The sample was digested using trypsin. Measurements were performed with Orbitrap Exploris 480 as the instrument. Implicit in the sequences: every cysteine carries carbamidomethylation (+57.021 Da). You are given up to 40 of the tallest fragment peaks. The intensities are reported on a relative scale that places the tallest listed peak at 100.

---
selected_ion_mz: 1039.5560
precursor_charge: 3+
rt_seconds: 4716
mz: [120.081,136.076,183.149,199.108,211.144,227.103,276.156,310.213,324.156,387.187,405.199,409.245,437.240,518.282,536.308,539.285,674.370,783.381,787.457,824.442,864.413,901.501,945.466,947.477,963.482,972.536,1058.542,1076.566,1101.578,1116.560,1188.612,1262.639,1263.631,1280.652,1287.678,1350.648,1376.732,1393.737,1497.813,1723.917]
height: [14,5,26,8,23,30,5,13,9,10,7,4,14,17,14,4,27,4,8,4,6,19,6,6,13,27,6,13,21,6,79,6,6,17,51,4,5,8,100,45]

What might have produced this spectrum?
YIGTNLSDVLFGIPEPIVSEANLGVIEEK, probability 99%

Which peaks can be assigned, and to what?
| m/z | ion |
|---|---|
| 120.081 | F immonium |
| 136.076 | Y immonium |
| 183.149 | IP-CO internal |
| 199.108 | PE-CO internal |
| 211.144 | IP internal |
| 227.103 | PE internal |
| 276.156 | y2 |
| 310.213 | PIV internal |
| 324.156 | PEP internal |
| 387.187 | y3-H2O |
| 405.199 | y3 |
| 437.240 | IPEP internal |
| 518.282 | y4 |
| 536.308 | PEPIV internal |
| 674.370 | y6 |
| 787.457 | y7 |
| 864.413 | b8 |
| 901.501 | y8 |
| 945.466 | b9-H2O |
| 963.482 | b9 |
| 972.536 | y9 |
| 1058.542 | b10-H2O |
| 1076.566 | b10 |
| 1101.578 | y10 |
| 1188.612 | y11 |
| 1262.639 | b12-H2O |
| 1263.631 | b12-NH3 |
| 1280.652 | b12 |
| 1287.678 | y12 |
| 1393.737 | b13 |
| 1497.813 | y14 |
| 1723.917 | y16 |